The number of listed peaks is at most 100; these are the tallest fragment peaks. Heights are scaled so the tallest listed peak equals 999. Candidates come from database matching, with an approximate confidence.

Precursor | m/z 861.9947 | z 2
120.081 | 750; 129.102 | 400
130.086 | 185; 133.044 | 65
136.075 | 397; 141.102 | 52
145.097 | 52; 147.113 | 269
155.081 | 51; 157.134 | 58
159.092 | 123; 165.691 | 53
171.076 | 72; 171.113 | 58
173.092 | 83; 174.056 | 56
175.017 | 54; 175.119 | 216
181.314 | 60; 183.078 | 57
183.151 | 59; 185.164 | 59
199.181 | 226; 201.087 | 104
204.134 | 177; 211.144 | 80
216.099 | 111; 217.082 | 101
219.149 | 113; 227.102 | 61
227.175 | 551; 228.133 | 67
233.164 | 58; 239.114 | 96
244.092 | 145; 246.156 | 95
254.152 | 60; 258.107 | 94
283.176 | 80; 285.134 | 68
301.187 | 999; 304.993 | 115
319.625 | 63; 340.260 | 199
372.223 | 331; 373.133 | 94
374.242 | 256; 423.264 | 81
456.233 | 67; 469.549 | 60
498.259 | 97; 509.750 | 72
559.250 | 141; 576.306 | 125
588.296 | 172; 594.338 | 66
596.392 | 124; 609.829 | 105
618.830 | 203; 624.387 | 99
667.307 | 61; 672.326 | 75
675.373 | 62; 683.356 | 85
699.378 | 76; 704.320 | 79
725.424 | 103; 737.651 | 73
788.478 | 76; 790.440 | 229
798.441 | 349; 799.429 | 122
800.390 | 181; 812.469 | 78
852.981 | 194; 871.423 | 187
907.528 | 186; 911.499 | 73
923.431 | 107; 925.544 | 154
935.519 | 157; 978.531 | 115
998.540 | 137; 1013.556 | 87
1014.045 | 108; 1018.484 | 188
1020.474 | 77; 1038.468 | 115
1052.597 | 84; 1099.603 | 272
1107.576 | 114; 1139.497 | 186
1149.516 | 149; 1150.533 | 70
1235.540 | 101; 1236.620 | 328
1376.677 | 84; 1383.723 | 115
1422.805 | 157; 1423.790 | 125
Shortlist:
  LLIFHTSLPISEAPGK 99%
Mods: none
Calculated monoisotopic mass: 1721.9716 Da
Precursor mass error: +1.9 ppm
Share of listed intensity explained: 54%
Cleavages seen: 12 of 15
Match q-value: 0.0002
Explained peaks: {"y1": 147.113, "y2": 204.134, "y3": 301.187, "y4": 372.223, "y6": 588.296, "y8": 798.441, "y10": 998.540, "y11": 1099.603, "y12^2+": 618.830, "y13": 1383.723, "b2": 227.175, "b3": 340.260, "b5": 624.387, "b6": 725.424, "b7": 812.469, "b8": 925.544, "b13": 1422.805, "y1-H2O": 129.102, "y1-NH3": 130.086, "y3-H2O": 283.176, "y12-H2O^2+": 609.829, "y13-H2O^2+": 683.356, "b8-H2O": 907.528, "a2": 199.181, "a5": 596.392, "parent-H2O^2+": 852.981, "internal-PG": 155.081, "internal-EA-CO": 173.092, "internal-EA-H2O": 183.078, "internal-LP-CO": 183.151, "internal-EA": 201.087, "internal-LP": 211.144, "internal-SE": 217.082, "internal-HT": 239.114, "internal-FH": 285.134, "internal-LIF": 374.242, "internal-PISEA": 498.259, "Imm-F": 120.081}

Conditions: The protease here was trypsin. Fragment spectra were generated by HCD and measured on Q Exactive HF-X.